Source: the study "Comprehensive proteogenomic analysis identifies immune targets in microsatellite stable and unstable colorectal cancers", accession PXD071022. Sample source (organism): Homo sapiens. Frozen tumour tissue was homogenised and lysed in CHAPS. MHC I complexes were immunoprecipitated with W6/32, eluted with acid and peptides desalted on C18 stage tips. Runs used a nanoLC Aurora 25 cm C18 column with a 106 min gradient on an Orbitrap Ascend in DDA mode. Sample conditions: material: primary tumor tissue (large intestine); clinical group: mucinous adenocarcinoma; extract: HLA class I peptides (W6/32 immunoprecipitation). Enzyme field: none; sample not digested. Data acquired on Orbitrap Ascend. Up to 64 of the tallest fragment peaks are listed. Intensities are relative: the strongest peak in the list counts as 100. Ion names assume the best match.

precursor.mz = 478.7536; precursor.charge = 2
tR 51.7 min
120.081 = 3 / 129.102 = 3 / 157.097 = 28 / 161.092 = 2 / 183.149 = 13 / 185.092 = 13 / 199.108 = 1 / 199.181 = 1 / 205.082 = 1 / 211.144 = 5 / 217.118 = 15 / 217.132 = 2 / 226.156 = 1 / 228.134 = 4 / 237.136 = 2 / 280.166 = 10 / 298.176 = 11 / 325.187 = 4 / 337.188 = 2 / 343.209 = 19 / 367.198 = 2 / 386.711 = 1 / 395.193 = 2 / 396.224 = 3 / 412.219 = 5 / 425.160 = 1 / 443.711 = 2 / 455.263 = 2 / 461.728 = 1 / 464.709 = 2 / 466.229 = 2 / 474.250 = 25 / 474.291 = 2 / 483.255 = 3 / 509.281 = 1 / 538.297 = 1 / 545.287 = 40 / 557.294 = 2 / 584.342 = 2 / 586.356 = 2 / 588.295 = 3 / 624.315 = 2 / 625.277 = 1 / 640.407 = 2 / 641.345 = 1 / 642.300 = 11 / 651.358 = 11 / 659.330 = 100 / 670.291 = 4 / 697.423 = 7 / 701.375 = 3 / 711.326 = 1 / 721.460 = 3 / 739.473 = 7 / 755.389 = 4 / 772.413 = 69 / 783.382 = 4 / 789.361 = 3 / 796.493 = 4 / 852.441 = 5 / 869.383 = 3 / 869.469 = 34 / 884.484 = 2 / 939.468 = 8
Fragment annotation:
- 157.097: a2+
- 183.149: int(PL-CO)
- 185.092: b2+
- 211.144: int(PL)
- 228.134: int(LN)
- 280.166: b3-H2O+
- 298.176: b3+
- 325.187: int(PLN)
- 343.209: y3+
- 386.711: y7++
- 395.193: b4-NH3+
- 396.224: int(PLNA)
- 412.219: b4+
- 455.263: a5+
- 466.229: b5-NH3+
- 474.250: y4+
- 483.255: b5+
- 545.287: y5+
- 624.315: int(PLNAMP)
- 642.300: y6-NH3+
- 659.330: y6+
- 755.389: y7-NH3+
- 772.413: y7+
- 852.441: y8-NH3+
- 869.469: y8+
Rank 1: SPLNAMPRA (very high)
Modified residues: none; Formula: C40H69N13O12S; Calculated monoisotopic mass: 955.4909 Da; Precursor error: +1.8 ppm; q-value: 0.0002; Protein: Histone-lysine N-methyltransferase SETD5 (SETD5, Q9C0A6); Position in protein: 988-996; Taxon: Homo sapiens; Observed mass: 955.493 Da